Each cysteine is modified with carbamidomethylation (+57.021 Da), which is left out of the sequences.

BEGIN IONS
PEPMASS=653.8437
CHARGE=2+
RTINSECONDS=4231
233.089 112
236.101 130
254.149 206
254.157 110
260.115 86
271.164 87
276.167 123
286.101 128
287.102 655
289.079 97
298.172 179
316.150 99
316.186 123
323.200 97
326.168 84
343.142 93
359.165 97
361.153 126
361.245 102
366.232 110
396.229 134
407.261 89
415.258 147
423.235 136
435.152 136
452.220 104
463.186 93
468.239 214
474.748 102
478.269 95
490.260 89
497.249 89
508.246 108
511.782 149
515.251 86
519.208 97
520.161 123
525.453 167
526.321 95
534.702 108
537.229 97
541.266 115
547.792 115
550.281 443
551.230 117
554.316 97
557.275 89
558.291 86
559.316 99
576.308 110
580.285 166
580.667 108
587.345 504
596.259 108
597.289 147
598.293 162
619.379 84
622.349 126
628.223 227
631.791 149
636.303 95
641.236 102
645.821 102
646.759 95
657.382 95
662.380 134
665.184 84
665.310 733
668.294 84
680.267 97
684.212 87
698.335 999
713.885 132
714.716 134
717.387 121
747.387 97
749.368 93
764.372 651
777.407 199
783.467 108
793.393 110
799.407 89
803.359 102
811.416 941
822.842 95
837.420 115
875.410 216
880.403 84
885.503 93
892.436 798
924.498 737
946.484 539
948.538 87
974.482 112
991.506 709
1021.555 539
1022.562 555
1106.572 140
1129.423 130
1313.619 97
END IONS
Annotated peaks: 550.281 = y4, 665.310 = y5 +D, 764.372 = y6 +V, 892.436 = y7 +Q, 991.506 = y8 +V, 316.186 = b3 +TTI, 415.258 = b4 +V, 875.410 = y7-NH3, 974.482 = y8-NH3, 298.172 = b3-H2O
Sequence: TTIVQVDMMIR
Probability correct: 0.99
Next best: -
Modified residues: none
Chemical formula: C55H99N15O17S2
Monoisotopic mass: 1305.6785 Da
Error: -4.3 ppm
Cleavages seen: 5 of 10
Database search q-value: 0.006
Protein match: Serpin domain-containing protein (A0A8C9YKK6)
Location: 225-235
Residues whose order the peaks leave open: T1-I3, M8-R11

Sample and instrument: Protease: trypsin. Instrument | timsTOF Pro.